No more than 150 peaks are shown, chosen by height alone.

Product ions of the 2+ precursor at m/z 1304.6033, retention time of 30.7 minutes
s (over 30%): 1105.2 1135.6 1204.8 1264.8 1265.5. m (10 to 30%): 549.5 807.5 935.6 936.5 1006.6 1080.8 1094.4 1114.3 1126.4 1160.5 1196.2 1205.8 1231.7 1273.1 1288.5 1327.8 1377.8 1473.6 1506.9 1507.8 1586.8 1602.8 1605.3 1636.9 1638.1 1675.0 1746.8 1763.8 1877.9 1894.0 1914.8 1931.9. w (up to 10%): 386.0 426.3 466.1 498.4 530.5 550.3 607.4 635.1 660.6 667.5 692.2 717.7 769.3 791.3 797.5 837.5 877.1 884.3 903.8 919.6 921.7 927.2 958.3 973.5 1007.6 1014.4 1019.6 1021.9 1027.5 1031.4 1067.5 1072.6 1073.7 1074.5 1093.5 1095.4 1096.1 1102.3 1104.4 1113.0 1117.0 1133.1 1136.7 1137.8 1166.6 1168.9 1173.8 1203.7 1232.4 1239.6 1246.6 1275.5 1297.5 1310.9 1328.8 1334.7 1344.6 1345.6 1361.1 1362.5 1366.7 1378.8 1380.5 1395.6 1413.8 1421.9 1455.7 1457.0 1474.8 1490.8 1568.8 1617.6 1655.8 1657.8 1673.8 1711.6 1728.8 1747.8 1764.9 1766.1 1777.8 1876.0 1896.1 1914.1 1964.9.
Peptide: TVAEM[+15.9949]PAEQEEIEEAQEEGVVFK 99%
Formula: C111H174N26O44S
Theoretical neutral mass: 2607.1898 Da
Precursor mass error: +0.9 ppm
Cleavages seen: 11 of 22
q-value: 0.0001
Measured neutral mass: 2607.192 Da
Stretches of unproven order: T1-V2, A3-E8, G19-K23
Assigned peaks: 549.5: y5 | 807.5: y7 | 935.6: y8 | 1006.6: y9 | 1135.6: y10 | 1264.8: y11 | 1377.8: y12 | 1506.9: y13 | 1763.8: y15 | 1204.8: y21^2+ | 973.5: b9 | 1231.7: b11 | 1344.6: b12 | 1602.8: b14 | 1673.8: b15 | 660.6: y6-H2O | 1246.6: y11-H2O | 1876.0: y16-NH3 | 1455.7: b13-H2O | 1655.8: b15-H2O | 1074.5: a10 | 550.3: y5 isotope | 936.5: y8 isotope | 1007.6: y9 isotope | 1136.7: y10 isotope | 1378.8: y12 isotope | 1507.8: y13 isotope | 1764.9: y15 isotope

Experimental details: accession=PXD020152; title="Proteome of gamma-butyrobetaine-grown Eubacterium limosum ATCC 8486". The sample analysed here came from Eubacterium limosum. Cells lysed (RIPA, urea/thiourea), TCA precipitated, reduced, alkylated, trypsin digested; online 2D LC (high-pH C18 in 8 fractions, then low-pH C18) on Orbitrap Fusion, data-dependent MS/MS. Recorded for this sample: strain: ATCC 8486; genome: CP019962.1; material: cells; treatment: gamma-butyrobetaine as growth substrate; dose: 50 mM; medium: defined anaerobic low salt medium. Digestion: trypsin. The instrument in this experiment was Orbitrap Fusion. MS2 resolution: low (0.5 m/z tolerance).